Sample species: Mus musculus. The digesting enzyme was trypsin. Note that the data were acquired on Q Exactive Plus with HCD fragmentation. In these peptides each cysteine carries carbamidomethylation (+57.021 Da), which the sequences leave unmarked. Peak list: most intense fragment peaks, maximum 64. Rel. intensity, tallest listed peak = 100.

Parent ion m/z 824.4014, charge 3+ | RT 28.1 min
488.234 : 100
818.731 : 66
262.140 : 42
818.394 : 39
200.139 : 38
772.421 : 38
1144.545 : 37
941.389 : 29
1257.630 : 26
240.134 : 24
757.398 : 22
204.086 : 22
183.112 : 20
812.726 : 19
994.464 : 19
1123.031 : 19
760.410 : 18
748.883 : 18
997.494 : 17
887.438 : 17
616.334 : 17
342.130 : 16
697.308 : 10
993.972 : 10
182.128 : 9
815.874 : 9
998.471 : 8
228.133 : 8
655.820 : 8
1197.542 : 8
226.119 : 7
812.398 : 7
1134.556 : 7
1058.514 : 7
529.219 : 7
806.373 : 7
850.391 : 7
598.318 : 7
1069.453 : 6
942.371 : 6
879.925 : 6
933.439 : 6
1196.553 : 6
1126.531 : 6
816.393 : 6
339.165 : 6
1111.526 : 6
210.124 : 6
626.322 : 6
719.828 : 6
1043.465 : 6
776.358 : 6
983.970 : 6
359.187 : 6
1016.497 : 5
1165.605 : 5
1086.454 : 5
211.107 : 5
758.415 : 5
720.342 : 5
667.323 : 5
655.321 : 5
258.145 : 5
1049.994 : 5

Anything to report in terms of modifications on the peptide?
None.

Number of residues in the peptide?
Length: 21 residues.

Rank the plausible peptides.
QVEKNDEDQKIEQDGVKPEDK - 0.99

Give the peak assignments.
200.139 = a2, 210.124 = b2-H2O, 211.107 = b2-NH3, 228.133 = b2, 240.134 = internal EK-H2O, 258.145 = internal EK, 262.140 = y2, 339.165 = b3-H2O, 342.130 = internal PED, 488.234 = y4, 598.318 = y5-H2O, 616.334 = y5, 655.321 = b11-H2O^2, 655.820 = b11-NH3^2, 697.308 = b6-NH3, 720.342 = b12-NH3^2, 748.883 = y13-NH3^2, 757.398 = y13^2, 772.421 = y7, 818.394 = precursor-H2O^3, 818.731 = precursor-NH3^3, 850.391 = b14^2, 887.438 = y8, 941.389 = b8-NH3, 983.970 = b17-NH3^2, 993.972 = y17^2, 997.494 = y9-H2O, 998.471 = y9-NH3, 1069.453 = b9-NH3, 1086.454 = b9, 1126.531 = y10-H2O, 1144.545 = y10, 1196.553 = b10-H2O, 1197.542 = b10-NH3, 1257.630 = y11

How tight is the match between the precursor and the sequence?
Error in ppm: 0.0 (calculated m/z 824.4014).

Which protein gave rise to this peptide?
Neuromodulin (Gap43, P06837), residues 10 to 30.